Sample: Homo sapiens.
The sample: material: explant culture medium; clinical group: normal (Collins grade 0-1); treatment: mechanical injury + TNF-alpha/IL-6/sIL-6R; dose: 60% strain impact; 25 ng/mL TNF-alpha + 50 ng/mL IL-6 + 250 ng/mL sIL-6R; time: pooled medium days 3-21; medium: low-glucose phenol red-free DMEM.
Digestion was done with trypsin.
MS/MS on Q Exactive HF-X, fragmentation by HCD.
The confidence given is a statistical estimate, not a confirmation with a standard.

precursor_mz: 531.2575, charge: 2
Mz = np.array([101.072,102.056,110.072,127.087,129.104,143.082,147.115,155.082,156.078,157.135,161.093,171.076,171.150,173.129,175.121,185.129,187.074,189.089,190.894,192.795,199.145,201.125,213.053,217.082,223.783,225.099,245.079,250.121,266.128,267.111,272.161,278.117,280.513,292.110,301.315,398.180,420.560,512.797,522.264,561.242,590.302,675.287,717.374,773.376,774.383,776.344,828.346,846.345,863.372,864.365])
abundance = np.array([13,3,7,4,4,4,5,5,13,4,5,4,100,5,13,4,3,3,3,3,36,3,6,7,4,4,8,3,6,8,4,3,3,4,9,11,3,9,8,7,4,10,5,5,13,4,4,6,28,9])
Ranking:
#1 VVSTNYNQH | 0.99
Mods: none
Chemical formula: C45H68N14O16
Precursor error: +6.3 ppm
Intensity explained: 61%
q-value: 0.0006
Specificity: one end was not made by the enzyme
Annotation:
* 101.072 = immonium Q
* 110.072 = immonium H
* 156.078 = y1
* 161.093 = int(ST-CO)
* 171.076 = int(ST-H2O)
* 171.150 = a2
* 189.089 = int(ST)
* 199.145 = b2
* 250.121 = int(NY-CO)
* 266.128 = y2-H2O
* 267.111 = y2-NH3
* 278.117 = int(NY)
* 398.180 = y3
* 561.242 = y4
* 675.287 = y5
* 776.344 = y6
* 846.345 = y7-NH3
* 863.372 = y7